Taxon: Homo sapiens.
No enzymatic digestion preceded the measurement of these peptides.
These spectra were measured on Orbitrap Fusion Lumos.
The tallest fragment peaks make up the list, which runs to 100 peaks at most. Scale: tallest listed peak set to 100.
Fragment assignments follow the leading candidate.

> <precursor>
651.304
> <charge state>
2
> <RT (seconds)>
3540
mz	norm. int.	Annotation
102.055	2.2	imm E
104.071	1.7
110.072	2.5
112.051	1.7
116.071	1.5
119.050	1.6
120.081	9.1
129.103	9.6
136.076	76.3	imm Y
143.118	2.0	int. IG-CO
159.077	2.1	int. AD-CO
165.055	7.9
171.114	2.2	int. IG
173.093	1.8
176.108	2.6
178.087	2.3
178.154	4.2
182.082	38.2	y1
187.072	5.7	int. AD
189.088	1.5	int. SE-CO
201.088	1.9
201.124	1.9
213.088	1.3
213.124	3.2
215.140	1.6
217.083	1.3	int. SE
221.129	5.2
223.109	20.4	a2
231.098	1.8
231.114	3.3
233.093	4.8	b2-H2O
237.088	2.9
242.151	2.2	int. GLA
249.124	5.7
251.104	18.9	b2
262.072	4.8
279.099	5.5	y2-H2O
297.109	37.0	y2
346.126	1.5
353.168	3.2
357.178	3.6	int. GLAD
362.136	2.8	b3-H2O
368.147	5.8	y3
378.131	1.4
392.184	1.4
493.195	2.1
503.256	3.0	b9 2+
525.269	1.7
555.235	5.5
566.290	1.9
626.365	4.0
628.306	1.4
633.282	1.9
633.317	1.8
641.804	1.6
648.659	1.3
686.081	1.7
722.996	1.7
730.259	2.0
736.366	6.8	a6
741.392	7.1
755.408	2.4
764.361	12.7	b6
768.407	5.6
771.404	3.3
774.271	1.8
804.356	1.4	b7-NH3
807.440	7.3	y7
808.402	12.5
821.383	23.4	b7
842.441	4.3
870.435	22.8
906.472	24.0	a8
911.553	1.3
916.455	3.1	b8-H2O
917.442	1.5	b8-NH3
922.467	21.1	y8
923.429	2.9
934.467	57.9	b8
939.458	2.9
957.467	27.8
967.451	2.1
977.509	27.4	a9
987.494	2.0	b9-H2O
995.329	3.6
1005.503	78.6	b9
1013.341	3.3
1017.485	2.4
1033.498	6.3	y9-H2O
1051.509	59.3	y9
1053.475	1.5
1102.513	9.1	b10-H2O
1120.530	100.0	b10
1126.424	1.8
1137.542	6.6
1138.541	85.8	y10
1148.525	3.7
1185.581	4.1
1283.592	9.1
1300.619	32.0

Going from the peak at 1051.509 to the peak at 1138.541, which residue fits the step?
Gap 87.032: serine (S), residue mass 87.032.

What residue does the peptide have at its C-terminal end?
Tyrosine, i.e. Y.

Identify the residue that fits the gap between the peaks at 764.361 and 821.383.
The residue mass of glycine (G) is 57.021, which matches the gap of 57.022.

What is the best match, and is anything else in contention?
YSEDRIGLADY
Assignment confidence: confident